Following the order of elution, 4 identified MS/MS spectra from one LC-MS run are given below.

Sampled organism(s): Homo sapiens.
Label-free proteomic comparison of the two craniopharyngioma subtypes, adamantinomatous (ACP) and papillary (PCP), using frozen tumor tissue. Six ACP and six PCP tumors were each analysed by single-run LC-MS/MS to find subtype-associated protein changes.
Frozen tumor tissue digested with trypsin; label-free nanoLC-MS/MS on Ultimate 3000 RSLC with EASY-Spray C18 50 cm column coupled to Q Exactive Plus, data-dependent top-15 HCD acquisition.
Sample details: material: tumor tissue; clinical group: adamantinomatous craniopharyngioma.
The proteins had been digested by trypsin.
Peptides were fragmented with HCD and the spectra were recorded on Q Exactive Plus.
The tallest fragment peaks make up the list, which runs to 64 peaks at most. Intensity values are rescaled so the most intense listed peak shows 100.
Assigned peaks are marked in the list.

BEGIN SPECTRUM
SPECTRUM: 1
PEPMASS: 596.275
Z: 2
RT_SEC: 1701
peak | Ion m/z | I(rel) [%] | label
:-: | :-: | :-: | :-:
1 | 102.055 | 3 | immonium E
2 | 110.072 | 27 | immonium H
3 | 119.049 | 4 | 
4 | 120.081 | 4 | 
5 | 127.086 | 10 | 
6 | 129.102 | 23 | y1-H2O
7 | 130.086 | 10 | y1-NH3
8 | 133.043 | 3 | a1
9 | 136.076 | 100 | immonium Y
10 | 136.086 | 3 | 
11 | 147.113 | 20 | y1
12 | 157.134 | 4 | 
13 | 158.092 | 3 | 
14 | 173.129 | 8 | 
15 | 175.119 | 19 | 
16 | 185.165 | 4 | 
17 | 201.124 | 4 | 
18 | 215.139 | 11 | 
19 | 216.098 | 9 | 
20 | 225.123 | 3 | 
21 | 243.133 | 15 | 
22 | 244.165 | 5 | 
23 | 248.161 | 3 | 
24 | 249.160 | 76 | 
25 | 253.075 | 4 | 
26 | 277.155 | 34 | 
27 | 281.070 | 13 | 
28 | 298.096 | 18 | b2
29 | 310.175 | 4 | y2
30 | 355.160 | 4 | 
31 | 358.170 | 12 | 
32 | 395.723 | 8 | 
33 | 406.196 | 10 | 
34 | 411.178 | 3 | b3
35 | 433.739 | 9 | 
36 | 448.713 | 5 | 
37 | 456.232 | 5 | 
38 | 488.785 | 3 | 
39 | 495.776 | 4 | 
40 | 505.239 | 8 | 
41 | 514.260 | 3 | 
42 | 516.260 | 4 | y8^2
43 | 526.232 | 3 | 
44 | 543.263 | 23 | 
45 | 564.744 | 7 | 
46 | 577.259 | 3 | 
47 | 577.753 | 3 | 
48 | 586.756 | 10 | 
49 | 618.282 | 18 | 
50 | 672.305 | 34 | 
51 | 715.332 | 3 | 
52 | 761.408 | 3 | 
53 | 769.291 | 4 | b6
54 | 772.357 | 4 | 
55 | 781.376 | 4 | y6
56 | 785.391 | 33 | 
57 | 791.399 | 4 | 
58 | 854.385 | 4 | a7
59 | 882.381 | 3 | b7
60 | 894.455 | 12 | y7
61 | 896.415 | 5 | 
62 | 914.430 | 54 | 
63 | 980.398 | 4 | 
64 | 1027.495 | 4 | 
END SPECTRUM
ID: C[Carbamidomethyl]HLEDNLYK
Match probability: 99%
Protein's organism: Homo sapiens
Precursor neutral mass: 1190.535 Da

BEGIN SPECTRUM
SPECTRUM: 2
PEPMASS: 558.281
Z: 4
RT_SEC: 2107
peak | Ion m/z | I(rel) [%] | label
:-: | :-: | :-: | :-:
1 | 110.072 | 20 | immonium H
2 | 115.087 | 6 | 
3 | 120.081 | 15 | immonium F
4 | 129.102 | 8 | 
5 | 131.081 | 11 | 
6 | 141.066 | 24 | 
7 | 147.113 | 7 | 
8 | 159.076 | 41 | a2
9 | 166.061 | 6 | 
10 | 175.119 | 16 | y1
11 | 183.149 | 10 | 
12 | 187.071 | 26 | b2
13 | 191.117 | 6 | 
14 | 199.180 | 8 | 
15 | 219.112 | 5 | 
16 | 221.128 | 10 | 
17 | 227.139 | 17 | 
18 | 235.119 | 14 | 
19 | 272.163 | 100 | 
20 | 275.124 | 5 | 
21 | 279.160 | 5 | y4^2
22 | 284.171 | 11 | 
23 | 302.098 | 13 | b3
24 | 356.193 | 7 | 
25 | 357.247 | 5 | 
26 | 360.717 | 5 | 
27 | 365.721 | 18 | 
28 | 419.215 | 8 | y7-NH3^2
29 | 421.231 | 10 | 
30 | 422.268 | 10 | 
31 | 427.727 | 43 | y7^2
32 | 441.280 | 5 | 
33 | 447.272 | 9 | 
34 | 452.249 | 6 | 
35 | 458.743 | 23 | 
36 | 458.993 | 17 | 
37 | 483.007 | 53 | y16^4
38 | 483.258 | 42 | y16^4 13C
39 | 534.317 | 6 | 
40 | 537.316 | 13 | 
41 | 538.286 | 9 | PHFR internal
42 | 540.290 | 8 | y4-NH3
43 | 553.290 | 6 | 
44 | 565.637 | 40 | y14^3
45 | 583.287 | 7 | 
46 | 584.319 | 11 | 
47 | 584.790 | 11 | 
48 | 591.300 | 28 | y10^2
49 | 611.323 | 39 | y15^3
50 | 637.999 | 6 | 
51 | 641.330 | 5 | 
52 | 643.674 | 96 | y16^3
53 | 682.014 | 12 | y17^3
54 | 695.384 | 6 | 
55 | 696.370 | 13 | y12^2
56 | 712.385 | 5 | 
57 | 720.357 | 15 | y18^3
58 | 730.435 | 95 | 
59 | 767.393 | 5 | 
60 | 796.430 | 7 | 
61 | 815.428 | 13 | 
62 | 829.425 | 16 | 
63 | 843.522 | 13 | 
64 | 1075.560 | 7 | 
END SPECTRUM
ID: ADDPHFRPLPTEPAEREPR
Match probability: 99%
Protein's organism: Homo sapiens
Precursor neutral mass: 2229.095 Da

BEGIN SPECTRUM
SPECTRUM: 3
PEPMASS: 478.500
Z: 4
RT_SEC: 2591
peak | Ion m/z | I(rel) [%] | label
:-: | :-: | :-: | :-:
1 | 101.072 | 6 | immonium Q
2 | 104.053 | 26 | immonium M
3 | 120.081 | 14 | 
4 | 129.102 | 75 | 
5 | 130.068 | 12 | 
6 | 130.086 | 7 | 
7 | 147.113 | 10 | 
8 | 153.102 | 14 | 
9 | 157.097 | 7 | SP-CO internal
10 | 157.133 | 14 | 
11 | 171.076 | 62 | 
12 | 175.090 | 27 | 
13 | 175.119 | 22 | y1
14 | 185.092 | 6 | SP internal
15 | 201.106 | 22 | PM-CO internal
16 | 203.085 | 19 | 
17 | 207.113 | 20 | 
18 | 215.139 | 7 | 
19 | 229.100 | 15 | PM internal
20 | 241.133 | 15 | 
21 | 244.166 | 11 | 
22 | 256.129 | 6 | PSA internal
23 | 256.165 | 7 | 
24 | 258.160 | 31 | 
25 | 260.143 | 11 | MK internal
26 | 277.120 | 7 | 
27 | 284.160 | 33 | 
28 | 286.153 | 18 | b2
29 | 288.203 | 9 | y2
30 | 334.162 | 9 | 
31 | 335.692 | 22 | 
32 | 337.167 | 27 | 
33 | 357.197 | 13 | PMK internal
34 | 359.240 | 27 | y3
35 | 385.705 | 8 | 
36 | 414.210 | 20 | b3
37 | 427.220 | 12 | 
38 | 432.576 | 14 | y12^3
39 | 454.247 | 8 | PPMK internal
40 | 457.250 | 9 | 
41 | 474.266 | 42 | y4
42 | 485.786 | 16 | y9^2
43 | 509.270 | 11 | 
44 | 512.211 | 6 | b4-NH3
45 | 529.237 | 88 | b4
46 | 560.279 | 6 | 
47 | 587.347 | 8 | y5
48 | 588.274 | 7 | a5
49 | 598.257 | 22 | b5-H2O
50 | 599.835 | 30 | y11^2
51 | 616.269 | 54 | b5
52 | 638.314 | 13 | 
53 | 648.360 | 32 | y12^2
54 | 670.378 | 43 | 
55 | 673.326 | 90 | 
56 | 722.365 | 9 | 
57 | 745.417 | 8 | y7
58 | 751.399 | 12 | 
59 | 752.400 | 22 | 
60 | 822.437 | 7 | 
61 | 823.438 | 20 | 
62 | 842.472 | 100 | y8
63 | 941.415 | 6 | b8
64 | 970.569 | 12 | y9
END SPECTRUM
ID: REQDSPPMKPSALDAIR
Match probability: 99%
Protein's organism: Homo sapiens
Precursor neutral mass: 1909.971 Da
Probable co-eluting peptide: MAIESAGFK (2+, m/z 477.24): y1 147.113, b2 203.085, y5 509.270, y6 638.314, y7 751.399, y8 822.437

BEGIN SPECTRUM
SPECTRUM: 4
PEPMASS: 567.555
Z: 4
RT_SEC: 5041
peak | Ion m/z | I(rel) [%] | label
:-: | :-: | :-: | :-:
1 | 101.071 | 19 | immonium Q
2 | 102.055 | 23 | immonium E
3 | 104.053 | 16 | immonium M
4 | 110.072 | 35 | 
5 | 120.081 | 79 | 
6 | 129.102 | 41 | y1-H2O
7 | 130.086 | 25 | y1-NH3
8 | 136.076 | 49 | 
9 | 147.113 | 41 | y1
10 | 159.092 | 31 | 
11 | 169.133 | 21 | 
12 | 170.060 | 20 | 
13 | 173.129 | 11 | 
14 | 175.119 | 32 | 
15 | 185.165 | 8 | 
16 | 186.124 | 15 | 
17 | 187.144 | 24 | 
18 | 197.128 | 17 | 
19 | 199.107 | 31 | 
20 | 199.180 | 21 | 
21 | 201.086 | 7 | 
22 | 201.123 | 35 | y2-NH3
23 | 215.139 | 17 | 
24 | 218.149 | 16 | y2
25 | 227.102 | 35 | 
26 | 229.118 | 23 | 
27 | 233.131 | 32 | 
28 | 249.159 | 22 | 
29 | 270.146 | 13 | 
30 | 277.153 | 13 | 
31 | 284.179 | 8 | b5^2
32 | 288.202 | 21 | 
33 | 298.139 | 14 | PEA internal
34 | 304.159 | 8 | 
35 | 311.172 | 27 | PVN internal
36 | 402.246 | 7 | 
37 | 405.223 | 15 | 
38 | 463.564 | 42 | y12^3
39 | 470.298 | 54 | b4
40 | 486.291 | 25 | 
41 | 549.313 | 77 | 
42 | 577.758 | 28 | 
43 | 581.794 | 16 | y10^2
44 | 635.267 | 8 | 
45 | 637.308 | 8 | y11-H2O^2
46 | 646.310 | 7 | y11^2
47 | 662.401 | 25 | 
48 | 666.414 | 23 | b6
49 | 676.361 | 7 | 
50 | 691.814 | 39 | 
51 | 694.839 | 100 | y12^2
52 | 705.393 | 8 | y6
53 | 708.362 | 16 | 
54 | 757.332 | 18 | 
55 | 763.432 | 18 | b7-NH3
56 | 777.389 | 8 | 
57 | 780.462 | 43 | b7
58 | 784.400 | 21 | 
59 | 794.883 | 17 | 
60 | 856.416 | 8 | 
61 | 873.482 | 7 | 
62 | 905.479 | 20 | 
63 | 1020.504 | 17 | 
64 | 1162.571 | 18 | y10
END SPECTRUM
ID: KEVIPVNVPEAQEEMKEVAK
Match probability: 99%
Protein's organism: Homo sapiens
Precursor neutral mass: 2266.191 Da